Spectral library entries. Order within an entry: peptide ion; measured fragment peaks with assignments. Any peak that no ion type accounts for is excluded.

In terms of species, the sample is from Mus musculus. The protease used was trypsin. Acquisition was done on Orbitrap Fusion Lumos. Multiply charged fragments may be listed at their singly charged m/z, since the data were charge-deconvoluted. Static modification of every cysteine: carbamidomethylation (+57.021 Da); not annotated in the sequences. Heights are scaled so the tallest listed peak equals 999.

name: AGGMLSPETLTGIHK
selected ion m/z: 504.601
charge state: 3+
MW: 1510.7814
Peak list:
129.066; 100 [b2]
129.102; 35 [y1-H2O]
147.113; 38 [y1]
173.128; 31 [int. LS-CO]
186.087; 90 [b3]
201.123; 91 [int. LS]
227.102; 38 [int. PE]
246.090; 45 [int. GGM]
289.131; 31 [a4]
317.126; 34 [b4]
555.323; 97 [y5]
668.409; 53 [y6]
769.455; 114 [y7]
898.496; 46 [y8]
977.541; 74 [y9-H2O]
995.551; 999 [y9]
1064.572; 62 [y10-H2O]
1082.582; 518 [y10]
1195.666; 193 [y11]
1383.726; 120 [y13]
1422.735; 33 [y14-H2O]
1440.748; 125 [y14]
Confidence in the match: very strong